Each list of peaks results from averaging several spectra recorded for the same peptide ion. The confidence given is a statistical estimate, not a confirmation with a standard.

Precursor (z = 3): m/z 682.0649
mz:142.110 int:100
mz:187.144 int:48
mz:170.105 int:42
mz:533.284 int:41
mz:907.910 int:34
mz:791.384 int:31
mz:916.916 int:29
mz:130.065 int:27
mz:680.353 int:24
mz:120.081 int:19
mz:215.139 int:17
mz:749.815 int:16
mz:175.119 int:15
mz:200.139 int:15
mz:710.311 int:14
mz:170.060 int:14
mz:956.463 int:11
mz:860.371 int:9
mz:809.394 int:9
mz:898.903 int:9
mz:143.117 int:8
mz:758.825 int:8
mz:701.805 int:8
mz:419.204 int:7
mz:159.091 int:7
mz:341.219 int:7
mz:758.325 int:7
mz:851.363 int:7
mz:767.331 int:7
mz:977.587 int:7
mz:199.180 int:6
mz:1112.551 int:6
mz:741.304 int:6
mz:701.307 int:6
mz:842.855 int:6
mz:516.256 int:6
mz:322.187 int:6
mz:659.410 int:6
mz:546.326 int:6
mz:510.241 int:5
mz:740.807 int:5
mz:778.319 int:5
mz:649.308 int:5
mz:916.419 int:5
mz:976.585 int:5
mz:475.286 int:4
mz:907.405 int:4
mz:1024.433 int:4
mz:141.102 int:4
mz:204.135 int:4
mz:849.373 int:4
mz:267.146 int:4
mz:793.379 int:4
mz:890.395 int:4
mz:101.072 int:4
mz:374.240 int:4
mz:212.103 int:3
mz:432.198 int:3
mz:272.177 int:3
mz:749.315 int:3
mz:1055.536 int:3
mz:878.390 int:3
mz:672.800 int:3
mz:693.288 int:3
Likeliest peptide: NILITGSAQGIGFLLATGLGK (prob. 0.90)
Calculated monoisotopic mass: 2043.1728 Da
Bond coverage: 7 of 20
Source protein: 5-keto-D-gluconate 5-reductase (idnO, P0A9P9)
Position in protein: 11-31
Peak annotations: 101.072 Q immonium, 120.081 F immonium, 200.139 a2+, 204.135 y2+, 341.219 b3+, 374.240 y4+, 475.286 y5+, 546.326 y6+, 659.410 y7+, 976.585 y10+

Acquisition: Origin (species): Escherichia coli. These are HCD spectra.